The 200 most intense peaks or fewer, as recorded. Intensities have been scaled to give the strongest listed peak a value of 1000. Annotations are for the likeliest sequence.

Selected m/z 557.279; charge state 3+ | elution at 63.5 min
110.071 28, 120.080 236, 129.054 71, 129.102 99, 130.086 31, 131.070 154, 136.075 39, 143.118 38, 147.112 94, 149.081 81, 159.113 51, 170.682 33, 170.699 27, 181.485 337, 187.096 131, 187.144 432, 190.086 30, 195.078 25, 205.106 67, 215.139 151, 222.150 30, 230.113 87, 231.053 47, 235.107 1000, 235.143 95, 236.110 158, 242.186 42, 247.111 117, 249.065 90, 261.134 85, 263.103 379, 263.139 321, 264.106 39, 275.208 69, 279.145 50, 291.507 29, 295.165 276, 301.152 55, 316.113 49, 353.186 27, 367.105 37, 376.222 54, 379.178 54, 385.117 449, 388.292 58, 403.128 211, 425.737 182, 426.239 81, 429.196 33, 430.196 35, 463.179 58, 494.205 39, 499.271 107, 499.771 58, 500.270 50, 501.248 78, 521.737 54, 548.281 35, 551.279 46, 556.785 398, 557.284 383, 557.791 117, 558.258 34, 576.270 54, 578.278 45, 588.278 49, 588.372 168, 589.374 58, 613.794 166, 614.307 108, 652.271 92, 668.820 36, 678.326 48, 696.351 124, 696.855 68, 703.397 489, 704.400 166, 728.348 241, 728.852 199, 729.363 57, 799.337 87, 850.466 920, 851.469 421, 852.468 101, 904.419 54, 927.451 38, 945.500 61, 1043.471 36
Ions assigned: imm(F) = 120.080, a2 = 187.144, b2 = 215.139, y3 = 379.178, y4 = 494.205, y9(2+) = 521.737, p-H2O(3+) = 551.279, y10(2+) = 578.278, y6-CH4SO = 588.278, y11(2+) = 613.794, y6 = 652.271, y12-H2O(2+) = 668.820, y13-CH4SO(2+) = 696.351, y13-CH4SO(2+) iso1 = 696.855, y13(2+) = 728.348, y13(2+) iso1 = 728.852, y7 = 799.337, y8 = 927.451
Match: TLTQAIDKFSADGM[Oxidation]R - fairly high, 95%
Elemental formula: C70H116N20O25S
Matched intensity: 18%
Neutral mass: 1668.815 Da
Order taken from the database: T1-L2, T3-Q4, S10-A11, G13-R15

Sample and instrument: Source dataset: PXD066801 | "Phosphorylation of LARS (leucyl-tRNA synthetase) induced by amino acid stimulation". Source organism: Homo sapiens. Conditions of this sample: strain: HEK293T; material: cells; genotype: overexpression of FLAG-tagged LARS; extract: anti-FLAG affinity purification, in-gel digest of LARS band. Peptides were generated by digestion with trypsin. The instrument used was Orbitrap Eclipse.